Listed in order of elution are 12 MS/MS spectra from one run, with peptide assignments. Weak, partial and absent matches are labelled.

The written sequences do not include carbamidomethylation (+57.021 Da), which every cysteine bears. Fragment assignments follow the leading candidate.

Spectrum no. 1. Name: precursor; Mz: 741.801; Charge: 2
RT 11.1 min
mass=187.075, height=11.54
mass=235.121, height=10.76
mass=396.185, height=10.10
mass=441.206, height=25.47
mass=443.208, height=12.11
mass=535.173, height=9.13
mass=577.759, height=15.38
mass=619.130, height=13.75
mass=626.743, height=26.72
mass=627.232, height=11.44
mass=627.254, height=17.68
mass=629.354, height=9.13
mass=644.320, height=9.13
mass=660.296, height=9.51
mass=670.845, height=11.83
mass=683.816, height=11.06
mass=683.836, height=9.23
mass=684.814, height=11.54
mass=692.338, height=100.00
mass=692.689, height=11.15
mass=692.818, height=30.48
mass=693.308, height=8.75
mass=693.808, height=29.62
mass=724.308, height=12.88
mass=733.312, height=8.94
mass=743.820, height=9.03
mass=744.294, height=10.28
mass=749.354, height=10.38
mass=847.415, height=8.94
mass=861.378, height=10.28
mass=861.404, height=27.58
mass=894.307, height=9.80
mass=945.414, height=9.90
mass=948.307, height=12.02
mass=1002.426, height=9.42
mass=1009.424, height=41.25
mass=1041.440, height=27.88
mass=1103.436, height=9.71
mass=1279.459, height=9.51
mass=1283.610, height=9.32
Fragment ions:
y9 861.404
y12++ +HS[+79.9663]S 626.743
b4 535.173
b12 1279.459
y7-NH3 660.296
y12-H3PO4++ 577.759
precursor-H3PO4++ 692.818
Top candidate: VMHS[+79.9663]SPSSPSSDGK - likely or VMHSS[+79.9663]PSSPSSDGK - unlikely
The doubt is over which residue is modified.

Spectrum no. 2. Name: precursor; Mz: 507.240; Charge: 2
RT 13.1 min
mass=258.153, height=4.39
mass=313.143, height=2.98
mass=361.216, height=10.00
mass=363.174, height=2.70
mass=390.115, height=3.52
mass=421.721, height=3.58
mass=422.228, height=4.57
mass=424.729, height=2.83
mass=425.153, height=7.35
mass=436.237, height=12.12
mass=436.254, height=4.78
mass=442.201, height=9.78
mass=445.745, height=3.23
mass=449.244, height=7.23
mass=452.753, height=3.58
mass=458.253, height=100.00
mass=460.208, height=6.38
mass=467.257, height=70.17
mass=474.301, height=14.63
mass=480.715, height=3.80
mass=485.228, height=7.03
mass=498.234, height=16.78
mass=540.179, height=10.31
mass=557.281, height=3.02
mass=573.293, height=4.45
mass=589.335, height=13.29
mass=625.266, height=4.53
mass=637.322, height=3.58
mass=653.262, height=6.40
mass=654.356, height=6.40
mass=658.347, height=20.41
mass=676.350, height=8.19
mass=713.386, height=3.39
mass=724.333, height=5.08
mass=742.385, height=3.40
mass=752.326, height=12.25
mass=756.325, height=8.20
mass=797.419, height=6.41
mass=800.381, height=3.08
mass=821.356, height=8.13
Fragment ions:
y3 +VSR 361.216
y4 +I 474.301
y5 +D 589.335
y6 +S[+79.9663] 756.325
b2 +TR 258.153
b3 +S[+79.9663] 425.153
b4 +D 540.179
b5 +I 653.262
b6 +V 752.326
y6-H3PO4 658.347
b4-H3PO4 442.201
b6-H3PO4 654.356
b7-H2O 821.356
a5 625.266
a6 724.333
precursor-H3PO4++ 458.253
precursor-H2O++ 498.234
Top candidate: TRS[+79.9663]DIVSR - confident

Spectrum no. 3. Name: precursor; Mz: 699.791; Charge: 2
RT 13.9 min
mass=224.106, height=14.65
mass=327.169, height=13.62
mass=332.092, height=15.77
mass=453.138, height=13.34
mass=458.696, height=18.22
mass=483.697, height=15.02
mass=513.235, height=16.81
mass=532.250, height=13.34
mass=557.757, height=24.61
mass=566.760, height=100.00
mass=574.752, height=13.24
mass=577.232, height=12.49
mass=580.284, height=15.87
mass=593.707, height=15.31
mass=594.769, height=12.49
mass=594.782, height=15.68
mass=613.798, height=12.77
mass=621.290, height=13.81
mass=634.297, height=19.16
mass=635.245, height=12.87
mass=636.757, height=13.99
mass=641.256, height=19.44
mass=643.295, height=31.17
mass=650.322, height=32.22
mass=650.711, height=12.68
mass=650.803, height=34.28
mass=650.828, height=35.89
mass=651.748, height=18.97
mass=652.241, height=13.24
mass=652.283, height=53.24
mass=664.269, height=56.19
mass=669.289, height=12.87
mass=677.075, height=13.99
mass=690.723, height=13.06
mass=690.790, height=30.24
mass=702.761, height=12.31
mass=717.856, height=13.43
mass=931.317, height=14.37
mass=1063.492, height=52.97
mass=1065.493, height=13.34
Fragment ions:
y11 1063.492
y11++ 532.250
y13++ +PS[+79.9663] 664.269
y12-H3PO4++ 566.760
precursor-H3PO4++ 650.803
precursor-H2O++ 690.790
internal S[+79.9663]PTS 453.138
Top candidate: APS[+79.9663]PTSSAGEEGTK - possible

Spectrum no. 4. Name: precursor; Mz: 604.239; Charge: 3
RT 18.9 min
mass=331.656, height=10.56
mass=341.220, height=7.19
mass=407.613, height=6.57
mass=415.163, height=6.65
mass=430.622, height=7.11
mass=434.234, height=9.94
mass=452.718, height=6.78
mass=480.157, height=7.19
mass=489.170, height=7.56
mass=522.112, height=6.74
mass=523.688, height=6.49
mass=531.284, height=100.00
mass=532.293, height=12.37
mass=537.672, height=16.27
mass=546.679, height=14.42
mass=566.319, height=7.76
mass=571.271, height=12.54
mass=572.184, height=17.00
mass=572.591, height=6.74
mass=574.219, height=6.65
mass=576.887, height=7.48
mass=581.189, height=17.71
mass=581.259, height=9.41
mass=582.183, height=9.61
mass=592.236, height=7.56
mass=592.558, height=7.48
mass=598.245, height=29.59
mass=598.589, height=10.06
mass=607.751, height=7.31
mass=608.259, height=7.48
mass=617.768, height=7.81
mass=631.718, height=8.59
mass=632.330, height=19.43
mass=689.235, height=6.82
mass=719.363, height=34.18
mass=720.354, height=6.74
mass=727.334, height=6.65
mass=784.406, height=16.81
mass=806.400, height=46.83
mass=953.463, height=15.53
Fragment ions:
y4 434.234
y5 +P 531.284
y6 +T 632.330
y7 +S 719.363
y8 +S 806.400
y9 +F 953.463
b8++ 546.679
b11++ +STP 689.235
b8-H2O++ 537.672
b9-H2O++ 581.189
b10-H2O++ 631.718
precursor-H2O+++ 598.245
Top candidate: RHS[+79.9663]S[+79.9663]ETFSSTPSATR - likely or RHS[+79.9663]SET[+79.9663]FSSTPSATR - unlikely or RHSS[+79.9663]ET[+79.9663]FSSTPSATR - unlikely
The doubt is over which residue is modified.

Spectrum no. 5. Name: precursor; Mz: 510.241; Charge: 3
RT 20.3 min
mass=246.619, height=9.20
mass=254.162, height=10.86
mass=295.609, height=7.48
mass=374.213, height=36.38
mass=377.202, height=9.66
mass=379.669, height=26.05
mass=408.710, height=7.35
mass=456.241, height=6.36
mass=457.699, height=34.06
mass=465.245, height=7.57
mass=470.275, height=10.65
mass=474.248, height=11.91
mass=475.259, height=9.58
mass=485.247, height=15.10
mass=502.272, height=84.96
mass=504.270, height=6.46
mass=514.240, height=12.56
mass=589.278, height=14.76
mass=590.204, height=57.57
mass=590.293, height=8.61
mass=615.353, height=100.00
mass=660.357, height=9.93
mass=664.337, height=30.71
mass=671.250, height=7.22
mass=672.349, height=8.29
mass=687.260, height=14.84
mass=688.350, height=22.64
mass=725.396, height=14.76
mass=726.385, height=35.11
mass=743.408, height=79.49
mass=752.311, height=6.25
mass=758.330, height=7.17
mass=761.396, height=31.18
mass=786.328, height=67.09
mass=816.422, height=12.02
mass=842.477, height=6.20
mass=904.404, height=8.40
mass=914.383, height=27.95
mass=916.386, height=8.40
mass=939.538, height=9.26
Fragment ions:
y4 374.213
y5 +Q 502.272
y6 +L 615.353
y7 +Q 743.408
y8 +V 842.477
y9 +P 939.538
y9++ 470.275
b4 590.204
b4++ 295.609
b5 +P 687.260
b6 +V 786.328
b7 +Q 914.383
b7++ 457.699
b8++ +L 514.240
y5-NH3 485.247
y7-NH3 726.385
b3-H3PO4 377.202
b4-H3PO4++ 246.619
b5-H3PO4 589.278
b6-H3PO4 688.350
b7-H3PO4 816.422
b7-H3PO4++ 408.710
b8-H3PO4++ 465.245
a6 758.330
Top candidate: RHT[+79.9663]DPVQLQAAGR - probable

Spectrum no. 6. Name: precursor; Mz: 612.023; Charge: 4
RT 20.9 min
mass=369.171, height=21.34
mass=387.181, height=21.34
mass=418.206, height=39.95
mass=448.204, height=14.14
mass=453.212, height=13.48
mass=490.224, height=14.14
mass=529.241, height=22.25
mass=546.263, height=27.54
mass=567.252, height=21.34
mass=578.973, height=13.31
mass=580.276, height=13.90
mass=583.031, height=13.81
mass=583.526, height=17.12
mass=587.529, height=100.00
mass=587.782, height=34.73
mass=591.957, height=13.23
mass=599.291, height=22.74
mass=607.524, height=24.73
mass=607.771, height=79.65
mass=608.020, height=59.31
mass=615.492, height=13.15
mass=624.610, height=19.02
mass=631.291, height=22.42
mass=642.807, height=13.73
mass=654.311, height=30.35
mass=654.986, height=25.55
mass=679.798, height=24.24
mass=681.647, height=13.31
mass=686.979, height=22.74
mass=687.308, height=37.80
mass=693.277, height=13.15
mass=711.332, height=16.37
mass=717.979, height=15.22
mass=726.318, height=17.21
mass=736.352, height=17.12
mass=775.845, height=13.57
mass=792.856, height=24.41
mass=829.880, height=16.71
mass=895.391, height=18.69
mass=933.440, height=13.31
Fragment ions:
y4 418.206
y5 +Q 546.263
y8 +PDH 895.391
y8++ 448.204
y10++ +HT 567.252
y12+++ +SH 453.212
y14++ +NL 792.856
y18+++ 686.979
b3 +KEE 387.181
b13++ 775.845
y5-NH3 529.241
y9-NH3++ 490.224
b3-H2O 369.171
precursor-H3PO4++++ 587.529
precursor-H2O++++ 607.524
precursor-NH3++++ 607.771
precursor-H3PO4++++ isotope 587.782
precursor-NH3++++ isotope 608.020
y18+++ isotope 687.308
Top candidate: KEEPS[+79.9663]PLNLSHHTPDHQGEGR - probable

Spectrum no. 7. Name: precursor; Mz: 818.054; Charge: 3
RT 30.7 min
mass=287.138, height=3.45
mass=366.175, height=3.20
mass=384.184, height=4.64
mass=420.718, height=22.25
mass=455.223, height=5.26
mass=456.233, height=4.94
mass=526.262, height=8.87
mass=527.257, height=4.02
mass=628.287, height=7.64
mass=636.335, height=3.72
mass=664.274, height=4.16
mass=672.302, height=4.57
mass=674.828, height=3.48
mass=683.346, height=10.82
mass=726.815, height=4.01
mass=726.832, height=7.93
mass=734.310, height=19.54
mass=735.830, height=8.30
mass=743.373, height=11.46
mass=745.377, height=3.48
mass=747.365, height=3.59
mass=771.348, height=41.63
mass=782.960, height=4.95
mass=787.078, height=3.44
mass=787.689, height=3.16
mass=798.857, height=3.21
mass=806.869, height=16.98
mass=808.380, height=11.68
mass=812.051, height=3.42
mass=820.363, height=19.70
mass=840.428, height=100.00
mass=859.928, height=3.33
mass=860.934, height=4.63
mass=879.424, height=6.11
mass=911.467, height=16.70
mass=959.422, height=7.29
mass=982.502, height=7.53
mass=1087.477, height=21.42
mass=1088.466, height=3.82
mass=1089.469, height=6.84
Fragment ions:
y7 743.373
y8 +P 840.428
y8++ 420.718
y9 +A 911.467
y9++ 456.233
y10 +A 982.502
y14++ 683.346
y15++ +Q 747.365
y17++ +PQ 859.928
b7 734.310
b9 +PQ 959.422
b10 +Q 1087.477
y14-NH3++ 674.828
b7-H3PO4 636.335
precursor-H2O+++ 812.051
internal SAPQ 384.184
internal PASQA 455.223
internal PASQAA 526.262
Top candidate: LPS[+79.9663]PTSAPQQPASQAAPPTQGQGR - likely or LPSPTS[+79.9663]APQQPASQAAPPTQGQGR - unlikely or LPSPT[+79.9663]SAPQQPASQAAPPTQGQGR - unlikely
The doubt is over which residue is modified.

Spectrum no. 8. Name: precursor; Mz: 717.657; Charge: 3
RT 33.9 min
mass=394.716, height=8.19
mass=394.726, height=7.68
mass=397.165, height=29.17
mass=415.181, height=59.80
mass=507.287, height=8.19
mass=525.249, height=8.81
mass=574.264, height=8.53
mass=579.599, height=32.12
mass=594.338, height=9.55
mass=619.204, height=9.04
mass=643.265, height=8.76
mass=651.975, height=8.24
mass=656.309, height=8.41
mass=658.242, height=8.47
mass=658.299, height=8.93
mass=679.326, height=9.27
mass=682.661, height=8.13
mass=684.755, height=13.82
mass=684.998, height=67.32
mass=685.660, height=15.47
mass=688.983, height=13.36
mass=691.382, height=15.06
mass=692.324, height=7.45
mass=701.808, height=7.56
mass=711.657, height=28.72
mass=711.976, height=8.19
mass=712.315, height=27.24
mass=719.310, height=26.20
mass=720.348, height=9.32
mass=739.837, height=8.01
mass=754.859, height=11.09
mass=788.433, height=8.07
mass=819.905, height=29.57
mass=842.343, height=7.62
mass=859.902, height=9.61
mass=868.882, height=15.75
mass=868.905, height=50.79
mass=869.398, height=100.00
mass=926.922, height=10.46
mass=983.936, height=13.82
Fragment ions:
y6 720.348
y13++ 754.859
y15++ +PM 868.905
y17++ +TE 983.936
b4 415.181
b6 +PM 643.265
y15-H3PO4++ 819.905
y15-H2O++ 859.902
b4-H2O 397.165
precursor-H3PO4+++ 684.998
precursor-H2O+++ 711.657
precursor-NH3+++ 711.976
Top candidate: SPTEPMPPRGSLT[+79.9663]GVQTCR - unlikely or SPTEPMPPRGS[+79.9663]LTGVQTCR - unlikely
The doubt is over which residue is modified.

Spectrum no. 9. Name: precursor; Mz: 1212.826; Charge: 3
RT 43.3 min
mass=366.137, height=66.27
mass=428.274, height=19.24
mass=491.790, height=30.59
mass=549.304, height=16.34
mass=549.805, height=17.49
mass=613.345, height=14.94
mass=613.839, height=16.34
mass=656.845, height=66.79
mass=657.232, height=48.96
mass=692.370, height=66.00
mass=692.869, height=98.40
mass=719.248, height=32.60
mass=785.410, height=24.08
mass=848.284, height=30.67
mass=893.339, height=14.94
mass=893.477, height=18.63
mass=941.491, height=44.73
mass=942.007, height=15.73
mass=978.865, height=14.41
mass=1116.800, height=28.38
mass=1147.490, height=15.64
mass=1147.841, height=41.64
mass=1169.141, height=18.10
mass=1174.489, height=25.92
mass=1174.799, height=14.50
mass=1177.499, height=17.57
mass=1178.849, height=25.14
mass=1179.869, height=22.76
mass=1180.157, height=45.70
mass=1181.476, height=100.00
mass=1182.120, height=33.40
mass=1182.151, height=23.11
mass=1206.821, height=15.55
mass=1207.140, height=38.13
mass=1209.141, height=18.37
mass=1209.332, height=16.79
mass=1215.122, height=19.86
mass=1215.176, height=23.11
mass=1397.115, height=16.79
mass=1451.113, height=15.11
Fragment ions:
y3 +RPR 428.274
y8++ 491.790
y9++ +D 549.304
y10++ +Q 613.345
y11++ +S 656.845
y12++ +A 692.370
y14++ +SV 785.410
y17++ +PSQ 941.491
b7 719.248
b8 +E 848.284
y25-NH3++ 1451.113
precursor-H3PO4+++ 1180.157
precursor-H2O+++ 1206.821
precursor-NH3+++ 1207.140
y9++ isotope 549.805
y12++ isotope 692.869
Top candidate: DSSGQEDETQS[+79.9663]S[+79.9663]NDDPSQSVASQDAQEIIRPR - unlikely or DSSGQEDET[+79.9663]QSS[+79.9663]NDDPSQSVASQDAQEIIRPR - unlikely or DSSGQEDET[+79.9663]QS[+79.9663]SNDDPSQSVASQDAQEIIRPR - unlikely or DS[+79.9663]SGQEDETQS[+79.9663]SNDDPSQSVASQDAQEIIRPR - unlikely
The doubt is over which residue is modified.

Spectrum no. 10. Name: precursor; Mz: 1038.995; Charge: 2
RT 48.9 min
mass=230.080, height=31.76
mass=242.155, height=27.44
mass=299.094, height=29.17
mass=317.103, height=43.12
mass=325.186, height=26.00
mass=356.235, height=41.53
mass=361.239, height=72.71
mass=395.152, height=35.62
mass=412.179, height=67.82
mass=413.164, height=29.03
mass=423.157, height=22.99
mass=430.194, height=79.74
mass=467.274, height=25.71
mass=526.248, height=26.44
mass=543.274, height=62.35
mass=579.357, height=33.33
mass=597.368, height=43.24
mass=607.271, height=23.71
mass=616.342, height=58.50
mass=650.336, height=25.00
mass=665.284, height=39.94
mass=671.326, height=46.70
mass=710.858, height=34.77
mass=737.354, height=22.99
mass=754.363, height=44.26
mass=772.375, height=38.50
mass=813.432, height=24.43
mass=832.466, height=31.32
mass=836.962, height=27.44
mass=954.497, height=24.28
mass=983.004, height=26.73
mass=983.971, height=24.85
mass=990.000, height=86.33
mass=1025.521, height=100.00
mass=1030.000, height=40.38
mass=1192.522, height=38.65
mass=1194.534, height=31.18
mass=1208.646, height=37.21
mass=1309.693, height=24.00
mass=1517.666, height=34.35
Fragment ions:
y3 +TLK 361.239
y5 +HV 597.368
y7 +SE 813.432
y9 +PD 1025.521
y10 +S[+79.9663] 1192.522
b2 +ND 230.080
b3 +S 317.103
b4 +L 430.194
b5 +L 543.274
b6 +Q 671.326
b7 +T 772.375
y5-H2O 579.357
y13-NH3 1517.666
b3-H2O 299.094
b4-H2O 412.179
b4-NH3 413.164
b5-NH3 526.248
b7-H2O 754.363
b9-H3PO4 954.497
precursor-H3PO4++ 990.000
precursor-H2O++ 1030.000
internal PDSEHV 665.284
Top candidate: NDSLLQTLS[+79.9663]PDSEHVTLK - confident

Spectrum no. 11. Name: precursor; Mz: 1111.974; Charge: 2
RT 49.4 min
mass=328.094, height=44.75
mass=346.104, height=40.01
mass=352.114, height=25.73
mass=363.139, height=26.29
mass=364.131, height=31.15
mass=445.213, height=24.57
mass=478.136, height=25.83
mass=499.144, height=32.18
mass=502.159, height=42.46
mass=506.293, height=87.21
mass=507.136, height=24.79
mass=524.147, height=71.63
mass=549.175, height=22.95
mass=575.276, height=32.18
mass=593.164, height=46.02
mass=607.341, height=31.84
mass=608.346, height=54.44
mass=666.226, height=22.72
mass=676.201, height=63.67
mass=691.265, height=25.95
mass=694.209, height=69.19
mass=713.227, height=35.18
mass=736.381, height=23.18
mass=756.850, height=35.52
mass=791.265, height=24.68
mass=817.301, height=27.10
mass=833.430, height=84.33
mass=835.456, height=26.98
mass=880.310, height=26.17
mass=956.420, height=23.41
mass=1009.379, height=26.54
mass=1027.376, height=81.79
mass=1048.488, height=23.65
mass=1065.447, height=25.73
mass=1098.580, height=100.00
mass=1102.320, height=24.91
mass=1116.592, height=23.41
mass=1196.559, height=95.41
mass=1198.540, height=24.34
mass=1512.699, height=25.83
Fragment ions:
y4 506.293
y5 +T 607.341
y6 +E 736.381
y7 +P 833.430
y10 +PVS[+79.9663] 1196.559
b4 524.147
b8 880.310
b9 +F 1027.376
y10-H3PO4 1098.580
b3-H2O 346.104
b5-H2O 593.164
b6-H2O 694.209
b7-H2O 791.265
internal PVS[+79.9663]PET 691.265
Top candidate: ESM[+15.9949]CSTPAFPVS[+79.9663]PETPYVK - probable

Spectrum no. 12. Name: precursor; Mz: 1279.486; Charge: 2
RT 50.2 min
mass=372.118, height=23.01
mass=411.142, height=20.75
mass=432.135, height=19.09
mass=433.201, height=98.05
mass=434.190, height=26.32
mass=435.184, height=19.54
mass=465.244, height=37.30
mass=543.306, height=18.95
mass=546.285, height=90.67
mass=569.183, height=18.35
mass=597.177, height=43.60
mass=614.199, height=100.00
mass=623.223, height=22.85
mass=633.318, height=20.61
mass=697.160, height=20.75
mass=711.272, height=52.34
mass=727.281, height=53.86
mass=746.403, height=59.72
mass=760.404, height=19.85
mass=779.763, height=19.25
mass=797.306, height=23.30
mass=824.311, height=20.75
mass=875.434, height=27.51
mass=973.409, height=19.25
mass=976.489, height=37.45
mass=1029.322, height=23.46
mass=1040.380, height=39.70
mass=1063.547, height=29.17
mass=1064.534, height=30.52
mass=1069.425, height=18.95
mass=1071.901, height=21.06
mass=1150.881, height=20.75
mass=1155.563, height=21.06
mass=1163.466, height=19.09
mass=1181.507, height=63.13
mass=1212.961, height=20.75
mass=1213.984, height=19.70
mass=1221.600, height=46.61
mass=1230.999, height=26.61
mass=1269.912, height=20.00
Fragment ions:
y3 +EER 433.201
y4 +L 546.285
y6 +SL 746.403
y7 +E 875.434
y8 +T 976.489
y11 +SAS 1221.600
b6-H3PO4 614.199
b7-H3PO4 727.281
Top candidate: GS[+79.9663]DEENLDS[+79.9663]ETSASTESLLEER - unlikely or GSDEENLDS[+79.9663]ET[+79.9663]SASTESLLEER - unlikely or GS[+79.9663]DEENLDSET[+79.9663]SASTESLLEER - unlikely or GSDEENLDS[+79.9663]ETSAS[+79.9663]TESLLEER - unlikely
The doubt is over which residue is modified.

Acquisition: Sample species: Homo sapiens. Protein digestion was performed with trypsin. The instrument in this experiment was autoflex.